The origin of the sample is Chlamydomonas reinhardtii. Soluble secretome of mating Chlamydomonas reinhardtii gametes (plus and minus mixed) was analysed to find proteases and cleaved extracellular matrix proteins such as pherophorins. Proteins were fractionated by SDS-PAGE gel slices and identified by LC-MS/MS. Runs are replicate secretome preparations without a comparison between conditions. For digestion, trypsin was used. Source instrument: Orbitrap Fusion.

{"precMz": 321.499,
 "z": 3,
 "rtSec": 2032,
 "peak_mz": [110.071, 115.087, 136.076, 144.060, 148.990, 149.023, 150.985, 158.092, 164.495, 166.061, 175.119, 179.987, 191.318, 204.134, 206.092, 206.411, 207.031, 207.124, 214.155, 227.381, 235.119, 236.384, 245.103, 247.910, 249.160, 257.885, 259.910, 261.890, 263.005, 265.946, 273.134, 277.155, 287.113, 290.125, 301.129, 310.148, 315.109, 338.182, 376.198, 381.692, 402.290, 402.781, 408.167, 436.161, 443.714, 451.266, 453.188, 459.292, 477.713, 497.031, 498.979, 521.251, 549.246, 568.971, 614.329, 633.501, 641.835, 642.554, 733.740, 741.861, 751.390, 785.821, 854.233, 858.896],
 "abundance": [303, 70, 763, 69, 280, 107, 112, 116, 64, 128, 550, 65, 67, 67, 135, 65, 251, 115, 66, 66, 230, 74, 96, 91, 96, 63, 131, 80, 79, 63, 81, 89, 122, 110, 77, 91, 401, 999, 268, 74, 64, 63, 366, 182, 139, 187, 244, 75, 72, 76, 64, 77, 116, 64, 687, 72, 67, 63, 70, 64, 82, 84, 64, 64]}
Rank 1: NPHYLYR, firm, 99%
Modifications: none | Backbone bonds with an ion: 5 of 6 | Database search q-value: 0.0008 | Protein match: Phosphatase PP2A regulatory subunit A/Splicing factor 3B subunit 1-like HEAT repeat domain-containing protein (CHLRE_11g477300v5, A0A2K3D8G0) | Residues: 485-491 | Organism: Chlamydomonas reinhardtii | Neutral mass: 961.475 Da | Stretches of unproven order: N1-P2
Annotation:
m/z 175.119: y1
m/z 338.182: y2
m/z 451.266: y3
m/z 614.329: y4
m/z 751.390: y5
m/z 376.198: y5 2+
m/z 158.092: y1-NH3
m/z 207.124: internal-PH-CO
m/z 235.119: internal-PH
m/z 249.160: internal-YL-CO
m/z 273.134: internal-HY-CO
m/z 277.155: internal-YL
m/z 301.129: internal-HY
m/z 110.071: H immonium
m/z 136.076: Y immonium